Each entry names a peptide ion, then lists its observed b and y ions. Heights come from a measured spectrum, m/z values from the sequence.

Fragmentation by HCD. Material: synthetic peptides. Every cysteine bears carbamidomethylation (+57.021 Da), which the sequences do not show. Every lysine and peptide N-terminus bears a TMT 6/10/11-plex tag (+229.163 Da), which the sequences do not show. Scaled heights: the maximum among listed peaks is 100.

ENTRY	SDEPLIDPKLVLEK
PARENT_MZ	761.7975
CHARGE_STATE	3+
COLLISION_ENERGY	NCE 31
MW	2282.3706
mass | Int. | Annotation
:-: | :-: | :-:
376.276 | 8 | y1
432.229 | 4 | b2
505.318 | 2 | y2
561.272 | 5 | b3
618.402 | 2 | y3
642.936 | 100 | y7++
700.450 | 2 | y8++
717.471 | 2 | y4
727.419 | 2 | b9++
771.409 | 2 | b5
783.961 | 2 | b10++
830.555 | 1 | y5
833.495 | 3 | b11++
862.060 | 4 | y11++
884.493 | 2 | b6
926.582 | 2 | y12++
954.558 | 2 | b13++
999.520 | 47 | b7

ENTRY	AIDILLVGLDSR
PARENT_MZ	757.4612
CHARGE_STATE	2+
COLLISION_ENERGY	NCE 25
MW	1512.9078
mass | Int. | Annotation
:-: | :-: | :-:
175.119 | 7 | y1
262.151 | 100 | y2
301.207 | 12 | b1
377.178 | 3 | y3
414.291 | 10 | b2
529.318 | 45 | b3
547.283 | 6 | y5
642.402 | 10 | b4
646.352 | 6 | y6
755.486 | 13 | b5
759.436 | 7 | y7
868.570 | 13 | b6
872.520 | 4 | y8
967.639 | 14 | b7
985.604 | 23 | y9
1024.660 | 4 | b8
1100.631 | 4 | y10
1213.715 | 6 | y11
1252.771 | 32 | b10

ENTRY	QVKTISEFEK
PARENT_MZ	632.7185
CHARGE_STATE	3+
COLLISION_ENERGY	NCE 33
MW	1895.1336
mass | Int. | Annotation
:-: | :-: | :-:
358.229 | 26 | b1
376.276 | 28 | y1
407.781 | 20 | b3++
457.297 | 9 | b2
458.305 | 56 | b4++
505.318 | 19 | y2
514.847 | 100 | b5++
558.363 | 31 | b6++
622.884 | 67 | b7++
652.387 | 39 | y3
696.419 | 20 | b8++
720.429 | 25 | y8++
760.940 | 28 | b9++
769.963 | 43 | y9++
781.429 | 16 | y4
868.461 | 57 | y5
981.545 | 8 | y6
1082.593 | 8 | y7

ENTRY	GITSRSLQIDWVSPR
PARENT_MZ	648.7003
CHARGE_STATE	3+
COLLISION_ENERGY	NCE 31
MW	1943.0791
mass | Int. | Annotation
:-: | :-: | :-:
175.119 | 50 | y1
272.172 | 14 | y2
287.192 | 5 | b1
359.204 | 19 | y3
372.732 | 11 | b5++
400.276 | 9 | b2
416.248 | 5 | b6++
458.272 | 9 | y4
472.790 | 2 | b7++
501.323 | 7 | b3
536.819 | 11 | b8++
588.355 | 18 | b4
593.361 | 5 | b9++
644.352 | 58 | y5
650.875 | 100 | b10++

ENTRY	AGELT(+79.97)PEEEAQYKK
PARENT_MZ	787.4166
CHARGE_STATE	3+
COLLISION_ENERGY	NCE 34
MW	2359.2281
mass | Int. | Annotation
:-: | :-: | :-:
301.207 | 11 | b1
358.229 | 6 | b2
367.270 | 3 | y2++
376.276 | 33 | y1
448.802 | 7 | y3++
487.271 | 27 | b3
512.831 | 8 | y4++
548.350 | 18 | y5++
600.355 | 14 | b4
612.871 | 11 | y6++
677.393 | 13 | y7++
733.534 | 8 | y2
741.914 | 2 | y8++
790.440 | 100 | y9++
896.597 | 7 | y3
1024.656 | 5 | y4
1095.693 | 4 | y5
1224.735 | 3 | y6
1579.873 | 3 | y9

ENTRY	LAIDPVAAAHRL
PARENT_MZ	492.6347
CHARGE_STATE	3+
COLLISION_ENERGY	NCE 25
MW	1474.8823
mass | Int. | Annotation
:-: | :-: | :-:
213.135 | 2 | y3++
248.653 | 4 | y4++
284.172 | 6 | y5++
288.203 | 2 | y2
319.690 | 20 | y6++
343.254 | 2 | b1
369.224 | 1 | y7++
414.291 | 7 | b2
417.751 | 36 | y8++
425.262 | 12 | y3
475.264 | 3 | y9++
496.299 | 24 | y4
527.375 | 10 | b3
567.336 | 40 | y5
638.373 | 84 | y6
642.402 | 100 | b4
737.442 | 7 | y7
739.455 | 17 | b5
834.494 | 4 | y8
838.524 | 9 | b6
909.561 | 3 | b7

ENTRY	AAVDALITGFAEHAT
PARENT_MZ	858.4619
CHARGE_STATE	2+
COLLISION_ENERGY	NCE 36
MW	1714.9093
mass | Int. | Annotation
:-: | :-: | :-:
120.066 | 6 | y1
301.207 | 16 | b1
328.162 | 31 | y3
372.244 | 16 | b2
471.313 | 11 | b3
586.340 | 46 | b4
657.377 | 52 | b5
763.414 | 19 | b13++
770.461 | 100 | b6
883.545 | 55 | b7
984.593 | 19 | b8
1041.614 | 23 | b9
1188.683 | 14 | b10
1259.720 | 19 | b11
1388.762 | 30 | b12

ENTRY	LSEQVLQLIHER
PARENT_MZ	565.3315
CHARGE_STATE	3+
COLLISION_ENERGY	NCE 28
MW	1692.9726
mass | Int. | Annotation
:-: | :-: | :-:
175.119 | 16 | y1
221.114 | 10 | y3++
277.656 | 11 | y4++
304.162 | 19 | y2
334.198 | 16 | y5++
343.254 | 4 | b1
398.227 | 20 | y6++
430.286 | 5 | b2
441.220 | 57 | y3
454.769 | 44 | y7++
504.303 | 9 | y8++
554.305 | 84 | y4
568.333 | 3 | y9++
667.389 | 68 | y5
687.387 | 92 | b4
695.916 | 8 | b10++
760.438 | 8 | b11++
786.456 | 100 | b5
795.447 | 80 | y6
899.540 | 22 | b6
908.531 | 28 | y7
1007.600 | 4 | y8
1027.599 | 12 | b7
1140.683 | 3 | b8
1253.767 | 2 | b9

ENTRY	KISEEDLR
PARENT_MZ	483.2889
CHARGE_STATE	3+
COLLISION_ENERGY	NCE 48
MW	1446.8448
mass | Int. | Annotation
:-: | :-: | :-:
175.119 | 57 | y1
288.203 | 100 | y2
294.218 | 9 | b1++
350.760 | 4 | b2++
394.276 | 6 | b3++
403.230 | 3 | y3
458.797 | 9 | b4++
523.318 | 4 | b5++
532.273 | 1 | y4
580.832 | 7 | b6++
587.428 | 2 | b1
748.347 | 2 | y6
861.431 | 1 | y7

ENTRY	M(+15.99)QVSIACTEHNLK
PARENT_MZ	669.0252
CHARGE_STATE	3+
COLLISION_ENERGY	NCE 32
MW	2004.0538
mass | Int. | Annotation
:-: | :-: | :-:
370.734 | 71 | y4++
376.276 | 53 | y1
377.206 | 5 | b1
435.256 | 6 | y5++
485.780 | 12 | y6++
489.360 | 51 | y2
505.264 | 6 | b2
565.795 | 15 | y7++
601.313 | 12 | y8++
603.403 | 100 | y3
604.333 | 7 | b3
657.856 | 5 | y9++
691.365 | 20 | b4
701.372 | 8 | y10++
701.836 | 24 | b10++
740.462 | 61 | y4
750.906 | 4 | y11++
758.858 | 24 | b11++
804.449 | 22 | b5
814.935 | 5 | y12++
869.504 | 16 | y5
875.486 | 22 | b6
970.552 | 13 | y6
1035.516 | 8 | b7
1130.583 | 7 | y7
1136.564 | 5 | b8
1201.620 | 32 | y8
1265.607 | 26 | b9
1401.736 | 3 | y10

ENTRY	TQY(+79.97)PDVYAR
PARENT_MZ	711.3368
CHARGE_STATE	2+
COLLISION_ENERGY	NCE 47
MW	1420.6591
mass | Int. | Annotation
:-: | :-: | :-:
175.119 | 100 | y1
246.156 | 23 | y2
312.161 | 34 | y5++
331.218 | 36 | b1
409.219 | 19 | y3
459.276 | 57 | b2
508.288 | 84 | y4
623.315 | 5 | y5
702.306 | 20 | b3
720.367 | 13 | y6
914.386 | 25 | b5
963.397 | 1 | y7
1013.454 | 2 | b6

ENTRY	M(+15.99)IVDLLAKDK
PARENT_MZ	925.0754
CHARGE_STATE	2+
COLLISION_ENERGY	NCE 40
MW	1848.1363
mass | Int. | Annotation
:-: | :-: | :-:
376.276 | 100 | y1
377.206 | 31 | b1
490.290 | 11 | b2
491.303 | 25 | y2
516.845 | 4 | y5++
573.387 | 23 | y6++
589.358 | 3 | b3
630.900 | 4 | y7++
680.434 | 3 | y8++
704.385 | 15 | b4
736.976 | 4 | y9++
817.469 | 5 | b5
848.561 | 30 | y3
919.598 | 43 | y4
930.553 | 3 | b6
1001.590 | 2 | b7
1032.682 | 29 | y5
1145.766 | 47 | y6
1260.793 | 25 | y7
1358.848 | 2 | b8
1359.861 | 21 | y8
1472.945 | 12 | y9

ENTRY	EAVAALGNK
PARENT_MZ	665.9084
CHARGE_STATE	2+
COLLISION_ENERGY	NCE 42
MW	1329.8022
mass | Int. | Annotation
:-: | :-: | :-:
359.213 | 78 | b1
376.276 | 50 | y1
430.250 | 100 | b2
490.319 | 17 | y2
529.318 | 76 | b3
547.340 | 53 | y3
600.355 | 85 | b4
660.424 | 35 | y4
671.393 | 64 | b5
731.461 | 25 | y5
784.477 | 20 | b6
802.498 | 28 | y6
841.498 | 10 | b7
901.567 | 10 | y7
955.541 | 7 | b8
972.604 | 11 | y8

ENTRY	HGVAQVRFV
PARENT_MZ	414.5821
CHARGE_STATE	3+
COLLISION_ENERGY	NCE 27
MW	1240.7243
mass | Int. | Annotation
:-: | :-: | :-:
118.086 | 3 | y1
184.118 | 22 | b1++
212.629 | 37 | b2++
260.666 | 1 | y4++
262.163 | 48 | b3++
265.155 | 3 | y2
297.682 | 26 | b4++
324.695 | 4 | y5++
360.214 | 6 | y6++
361.711 | 15 | b5++
367.229 | 17 | b1
411.245 | 1 | b6++
421.256 | 23 | y3
424.251 | 100 | b2
489.296 | 7 | b7++
520.324 | 60 | y4
523.319 | 47 | b3
562.830 | 3 | b8++
594.356 | 21 | b4
648.383 | 52 | y5
719.420 | 72 | y6
722.415 | 4 | b5
818.488 | 2 | y7
875.510 | 1 | y8